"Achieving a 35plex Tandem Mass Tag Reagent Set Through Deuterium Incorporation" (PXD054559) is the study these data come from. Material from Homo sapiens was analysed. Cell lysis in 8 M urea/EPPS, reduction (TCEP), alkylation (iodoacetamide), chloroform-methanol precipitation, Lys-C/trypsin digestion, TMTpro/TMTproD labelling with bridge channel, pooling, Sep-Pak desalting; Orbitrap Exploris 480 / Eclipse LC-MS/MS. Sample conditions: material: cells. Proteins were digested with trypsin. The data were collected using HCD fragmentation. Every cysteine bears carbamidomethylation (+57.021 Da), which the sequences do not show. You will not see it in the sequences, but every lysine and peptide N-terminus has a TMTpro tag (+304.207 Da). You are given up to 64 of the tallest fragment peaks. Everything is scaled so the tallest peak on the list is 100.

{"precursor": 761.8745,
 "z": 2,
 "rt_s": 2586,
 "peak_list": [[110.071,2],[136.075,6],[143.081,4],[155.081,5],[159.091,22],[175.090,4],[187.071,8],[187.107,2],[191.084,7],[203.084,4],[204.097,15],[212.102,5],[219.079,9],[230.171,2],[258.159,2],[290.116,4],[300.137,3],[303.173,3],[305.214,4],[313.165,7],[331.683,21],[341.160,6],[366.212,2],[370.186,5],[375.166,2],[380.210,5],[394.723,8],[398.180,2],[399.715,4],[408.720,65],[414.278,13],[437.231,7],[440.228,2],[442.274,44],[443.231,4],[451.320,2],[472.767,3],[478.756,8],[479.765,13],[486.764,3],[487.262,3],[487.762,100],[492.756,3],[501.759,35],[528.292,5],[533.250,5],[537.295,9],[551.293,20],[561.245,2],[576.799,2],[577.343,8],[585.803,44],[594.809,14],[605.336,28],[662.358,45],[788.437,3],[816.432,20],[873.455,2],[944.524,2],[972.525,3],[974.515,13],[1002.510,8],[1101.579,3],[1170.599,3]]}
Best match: HYGPGWVSMAN
Assignment confidence: 99%
Competing matches: n/a
Molecular formula: C63[13C]7H100N16[15N]2O18S
Monoisotopic mass: 1521.7359 Da
Bond coverage: 8 of 10
Protein match: Peptidyl-prolyl cis-trans isomerase B (PPIB, P23284)
Protein positions: 132-142
Organism: Homo sapiens
Fragment annotation: 204.097 y2 | 442.274 b1 | 605.336 b2 | 662.358 b3 | 816.432 b5 | 408.720 b5++ | 1002.510 b6 | 501.759 b6++ | 1101.579 b7 | 551.293 b7++ | 594.809 b8++ | 187.071 y2-NH3 | 399.715 b5-H2O++ | 492.756 b6-H2O++ | 1170.599 b8-H2O | 585.803 b8-H2O++ | 414.278 a1 | 577.343 a2 | 788.437 a5 | 974.515 a6 | 155.081 internal GP | 175.090 internal MA-CO | 187.107 internal VS | 191.084 internal SM-CO | 203.084 internal MA | 212.102 internal GPG | 219.079 internal SM | 290.116 internal SMA | 341.160 internal PGW | 375.166 internal YGPG | 398.180 internal GPGW | 440.228 internal PGWV | 110.071 imm. H | 136.075 imm. Y | 159.091 imm. W | 305.214 whole tag